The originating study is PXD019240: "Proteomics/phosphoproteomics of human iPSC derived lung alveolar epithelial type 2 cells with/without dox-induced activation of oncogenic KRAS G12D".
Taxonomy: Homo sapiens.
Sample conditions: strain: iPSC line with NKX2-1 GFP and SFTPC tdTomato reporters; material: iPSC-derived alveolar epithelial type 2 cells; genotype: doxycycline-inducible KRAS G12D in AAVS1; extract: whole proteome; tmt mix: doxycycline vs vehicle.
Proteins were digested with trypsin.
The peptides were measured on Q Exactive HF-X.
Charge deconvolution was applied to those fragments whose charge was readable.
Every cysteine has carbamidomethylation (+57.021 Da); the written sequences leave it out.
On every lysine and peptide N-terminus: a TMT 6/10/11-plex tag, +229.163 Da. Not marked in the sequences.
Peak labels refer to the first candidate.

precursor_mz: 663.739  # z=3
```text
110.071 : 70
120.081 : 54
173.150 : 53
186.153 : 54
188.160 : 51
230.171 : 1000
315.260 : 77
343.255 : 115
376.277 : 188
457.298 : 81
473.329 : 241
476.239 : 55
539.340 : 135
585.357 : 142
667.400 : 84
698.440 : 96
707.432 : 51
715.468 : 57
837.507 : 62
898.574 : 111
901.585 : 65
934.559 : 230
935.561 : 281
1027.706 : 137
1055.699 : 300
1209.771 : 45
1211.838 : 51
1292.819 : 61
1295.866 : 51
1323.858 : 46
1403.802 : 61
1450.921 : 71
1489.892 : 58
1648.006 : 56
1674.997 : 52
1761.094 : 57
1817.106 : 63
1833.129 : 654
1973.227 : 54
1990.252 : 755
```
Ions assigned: intact tag 230.171, y1 376.277, y2 473.329, b2 476.239, y9-17^2+ 698.440, b9 1403.802
Peptide matches:
1. MDTTTPLKGIPK [0.90]
Modifications: only the fixed ones
Elemental formula: C81[13C]12H160N17[15N]3O24S
Monoisotopic mass: 1988.1949 Da
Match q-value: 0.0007
Organism: Homo sapiens
Precursor neutral mass: 1988.195 Da